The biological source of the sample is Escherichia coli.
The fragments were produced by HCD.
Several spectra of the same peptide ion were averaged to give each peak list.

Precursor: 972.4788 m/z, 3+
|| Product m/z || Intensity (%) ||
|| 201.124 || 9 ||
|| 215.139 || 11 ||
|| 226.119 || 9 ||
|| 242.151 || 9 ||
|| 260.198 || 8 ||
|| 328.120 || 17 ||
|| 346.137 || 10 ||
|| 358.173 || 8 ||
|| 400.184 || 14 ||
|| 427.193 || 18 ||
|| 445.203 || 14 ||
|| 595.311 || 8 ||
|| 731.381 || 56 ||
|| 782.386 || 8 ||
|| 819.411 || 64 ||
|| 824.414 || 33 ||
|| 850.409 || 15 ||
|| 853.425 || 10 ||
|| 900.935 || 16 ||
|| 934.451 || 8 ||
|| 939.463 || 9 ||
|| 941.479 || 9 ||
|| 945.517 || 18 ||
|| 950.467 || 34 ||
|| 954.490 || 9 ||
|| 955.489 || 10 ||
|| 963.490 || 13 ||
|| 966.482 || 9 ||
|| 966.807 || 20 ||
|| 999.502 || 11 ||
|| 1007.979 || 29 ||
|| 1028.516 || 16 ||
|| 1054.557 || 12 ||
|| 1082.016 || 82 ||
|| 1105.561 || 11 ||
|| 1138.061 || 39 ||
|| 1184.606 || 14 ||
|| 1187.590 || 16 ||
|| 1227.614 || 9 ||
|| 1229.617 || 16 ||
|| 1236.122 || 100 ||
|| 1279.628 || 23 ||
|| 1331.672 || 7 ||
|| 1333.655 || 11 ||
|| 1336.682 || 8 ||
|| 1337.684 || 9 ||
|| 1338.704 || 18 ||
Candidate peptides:
  VSGNSPVIFDVTHALQC[+57.0215]RDPFGAASGGR	0.90
PTMs: carbamidomethylation on C17
Chemical formula: C125H195N39O40S
Calculated mass: 2914.4144 Da
Bond coverage: 11 of 27
Protein: 2-dehydro-3-deoxyphosphooctonate aldolase (kdsA, P0A715)
Location: 190-217
Organism: Escherichia coli
Order not shown by the fragments: S2-N4, I8-F9, H13-R18, P20-R28
Labelled peaks: internal-VT (201.124) | b3-18 (226.119) | internal-LQ (242.151) | internal-SGNS (346.137) | b4 (358.173) | b5-18 (427.193) | b5 (445.203) | y9 (819.411) | y16^2+ (850.409) | y17^2+ (900.935) | y10 (934.451) | y27^3+ (939.463) | y18^2+ (950.467) | precursor-18^3+ (966.482) | precursor-17^3+ (966.807) | y19^2+ (1007.979) | y21^2+ (1138.061) | y22^2+ (1187.590) | y23-17^2+ (1227.614) | y23^2+ (1236.122) | y24^2+ (1279.628) | b26-18^2+ (1333.655)